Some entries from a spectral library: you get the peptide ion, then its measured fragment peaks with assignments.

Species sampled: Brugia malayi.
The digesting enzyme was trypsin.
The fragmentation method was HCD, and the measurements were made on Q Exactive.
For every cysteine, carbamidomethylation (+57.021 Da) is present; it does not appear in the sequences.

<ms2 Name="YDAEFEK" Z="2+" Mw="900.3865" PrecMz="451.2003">
<x>102.055 110.071 116.070 119.049 120.081 129.066 129.102 130.086 136.075 147.113 155.081 157.133 158.092 159.076 159.091 173.092 175.118 183.149 185.128 187.071 187.108 197.128 199.180 201.086 230.149 233.091 251.102 258.145 279.097 289.161 316.113 365.228 387.202 417.244 423.222 462.245 623.302 672.381 717.351 738.328</x>
<intensity>12 22 8 15 28 8 94 21 100 22 8 29 13 15 10 8 21 16 12 14 9 8 11 9 8 10 8 12 11 13 9 8 9 9 8 11 14 54 16 19</intensity>
<ion>"immonium E" "" "" "" "immonium F" "" "y1-H2O" "y1-NH3" "immonium Y" "y1" "" "" "" "" "" "" "" "" "" "" "" "" "" "" "" "" "a2" "y2-H2O" "b2" "" "DAE internal" "" "" "" "y3" "" "y5" "" "" "y6"</ion>
</ms2>
Chance of being right: 0.95

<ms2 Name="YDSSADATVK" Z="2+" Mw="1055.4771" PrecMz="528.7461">
<x>119.049 129.102 130.086 136.075 147.043 147.112 171.076 187.144 193.796 207.111 228.097 233.091 246.180 251.101 270.107 274.102 279.096 314.541 318.640 341.145 343.123 347.227 361.133 378.851 400.252 418.263 421.202 515.207 533.291 604.327 622.065 691.356 728.932 760.384 778.391 841.402 875.402 893.418 922.234 1035.869</x>
<intensity>10 3 7 100 2 8 2 6 2 3 2 17 2 18 3 2 21 2 2 3 2 6 2 2 2 3 2 2 3 7 2 8 2 2 27 3 3 12 2 2</intensity>
<ion>"" "y1-H2O" "y1-NH3" "immonium Y" "" "y1" "" "" "" "" "" "" "y2" "a2" "" "SAD internal" "b2" "" "" "" "" "y3" "DSSA internal" "" "y4-H2O" "y4" "" "" "y5" "y6" "" "y7" "" "y8-H2O" "y8" "" "y9-H2O" "y9" "" ""</ion>
</ms2>
Chance of being right: 0.99

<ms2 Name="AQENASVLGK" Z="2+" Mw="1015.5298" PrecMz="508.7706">
<x>110.071 120.081 129.102 130.086 141.102 147.112 155.081 157.133 159.112 166.049 175.118 183.076 186.087 186.123 187.107 200.102 204.133 221.128 226.082 240.133 241.081 244.092 255.107 294.180 297.118 317.217 349.113 355.123 366.139 384.150 416.285 426.161 464.248 483.218 503.317 574.353 688.397 704.342 817.438 928.469</x>
<intensity>16 33 100 46 9 59 10 21 9 34 10 56 12 18 11 52 66 9 16 12 11 12 21 20 12 45 11 20 12 12 11 11 9 10 19 13 21 9 70 10</intensity>
<ion>"" "" "y1-H2O" "y1-NH3" "" "y1" "" "" "" "" "" "b2-NH3" "NA internal" "y2-H2O" "y2-NH3" "b2" "y2" "" "EN-H2O internal" "" "" "EN internal" "" "" "" "y3" "" "" "" "" "y4" "b4-NH3" "y9-H2O^2+" "" "y5" "y6" "y7" "" "y8" "y9-NH3"</ion>
</ms2>
Chance of being right: 0.99

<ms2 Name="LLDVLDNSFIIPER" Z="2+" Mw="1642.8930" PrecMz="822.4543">
<x>110.071 116.070 120.081 136.075 158.092 159.091 175.119 183.113 185.164 187.107 199.107 199.180 201.123 215.102 226.118 227.102 227.175 229.118 230.076 235.107 279.133 299.098 317.108 328.186 342.201 349.149 384.187 401.213 413.275 441.270 446.165 514.297 627.381 774.448 861.482 975.524 1090.550 1130.605 1203.635 1417.730</x>
<intensity>6 6 22 12 4 4 40 6 4 22 7 47 6 10 4 8 27 12 6 5 4 9 4 13 51 6 14 100 12 11 5 25 13 10 9 15 23 5 19 7</intensity>
<ion>"" "" "immonium F" "" "y1-NH3" "" "y1" "" "" "DV-CO internal" "PE-CO internal" "a2" "LD-CO internal" "DV internal" "" "PE internal" "b2" "LD internal" "DN internal" "SF internal" "" "DNS-H2O internal" "DNS internal" "LDV internal" "b3" "NSF internal" "y3-NH3" "y3" "a4" "b4" "" "y4" "y5" "y6" "y7" "y8" "y9" "b10" "y10" "y12"</ion>
</ms2>
Chance of being right: 0.99